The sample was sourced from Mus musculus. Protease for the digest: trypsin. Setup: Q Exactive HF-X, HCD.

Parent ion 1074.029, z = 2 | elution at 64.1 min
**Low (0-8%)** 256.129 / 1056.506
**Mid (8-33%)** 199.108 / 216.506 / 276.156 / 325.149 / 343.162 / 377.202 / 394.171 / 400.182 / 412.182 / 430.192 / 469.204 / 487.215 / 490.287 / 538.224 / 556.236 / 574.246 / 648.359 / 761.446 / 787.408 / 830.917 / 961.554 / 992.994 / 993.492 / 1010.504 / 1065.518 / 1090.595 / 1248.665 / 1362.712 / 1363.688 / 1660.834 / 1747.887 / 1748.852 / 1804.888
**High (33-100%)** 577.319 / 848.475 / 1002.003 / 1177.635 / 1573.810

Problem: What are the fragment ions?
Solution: internal PT 199.108 | internal PTG 256.129 | y2 276.156 | b4-H2O 325.149 | b4 343.162 | y3 377.202 | b5 400.182 | internal PTGSS 430.192 | b6-H2O 469.204 | b6 487.215 | y4 490.287 | b7-H2O 556.236 | b7 574.246 | y5 577.319 | y6 648.359 | y7 761.446 | y15++ 787.408 | y16++ 830.917 | y8 848.475 | y9 961.554 | y20-H2O++ 992.994 | y20-NH3++ 993.492 | y20++ 1002.003 | p-NH3++ 1065.518 | y10 1090.595 | y11 1177.635 | y12 1248.665 | y13 1362.712 | y15 1573.810 | y16 1660.834 | y17 1747.887 | y18 1804.888

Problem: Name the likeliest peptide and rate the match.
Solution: GSPTGSSPNNASELSLASLTEK
Reliability: 99%
Alternatives: none

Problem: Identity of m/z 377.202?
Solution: m/z 377.202 is assigned as y3, that is, the last 3 residues (TEK), charge 1+.

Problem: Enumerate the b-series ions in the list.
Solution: b4, b5, b6 and b7.

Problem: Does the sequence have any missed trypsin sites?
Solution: Missed sites: 0.

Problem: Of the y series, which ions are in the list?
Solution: y2, y3, y4, y5, y6, y7, y8, y9, y10, y11, y12, y13, y15, y16, y17, y18 and y20.